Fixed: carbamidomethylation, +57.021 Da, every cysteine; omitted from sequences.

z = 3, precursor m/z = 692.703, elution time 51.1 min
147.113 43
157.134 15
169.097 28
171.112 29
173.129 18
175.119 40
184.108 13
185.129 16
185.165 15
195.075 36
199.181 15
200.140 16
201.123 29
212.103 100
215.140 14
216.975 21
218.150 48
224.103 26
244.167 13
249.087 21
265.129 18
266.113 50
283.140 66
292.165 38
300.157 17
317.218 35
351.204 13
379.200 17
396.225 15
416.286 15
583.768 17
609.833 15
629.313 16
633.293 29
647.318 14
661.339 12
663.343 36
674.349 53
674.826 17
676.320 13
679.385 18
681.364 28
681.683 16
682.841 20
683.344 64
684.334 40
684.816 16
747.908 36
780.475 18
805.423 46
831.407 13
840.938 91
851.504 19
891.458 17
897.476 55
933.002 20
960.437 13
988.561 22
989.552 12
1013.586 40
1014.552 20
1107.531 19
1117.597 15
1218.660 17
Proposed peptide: NPAIADIYTEHAHQVVVAK
Certainty: very high, 99%
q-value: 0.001
Protein match: WD repeat-containing protein 1 (Wdr1, O88342)
Residues: 47-65
Taxon: Mus musculus
Precursor neutral mass: 2075.087 Da
Termini: one end was not made by the enzyme
Order not shown by the fragments: N1-P2, I7-Y8, H13-V15
Fragment assignments: y1 at 147.113, y2 at 218.150, y3 at 317.218, y4 at 416.286, y7 at 780.475, y8 at 851.504, y9 at 988.561, y10 at 1117.597, y11 at 1218.660, y11++ at 609.833, y13++ at 747.908, y14++ at 805.423, y15++ at 840.938, y16++ at 897.476, y17++ at 933.002, b2 at 212.103, b3 at 283.140, b4 at 396.225, y2-H2O at 200.140, y2-NH3 at 201.123, y12-NH3++ at 682.841, b2-NH3 at 195.075, b3-H2O at 265.129, b3-NH3 at 266.113, b4-NH3 at 379.200, a2 at 184.108, int. AI-CO at 157.134, int. PA at 169.097, int. VA at 171.112, int. AI at 185.129, int. IAD at 300.157

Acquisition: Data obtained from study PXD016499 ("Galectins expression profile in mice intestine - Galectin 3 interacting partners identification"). Sample source (organism): Mus musculus. Protease for the digest: trypsin. The spectra were recorded with HCD fragmentation.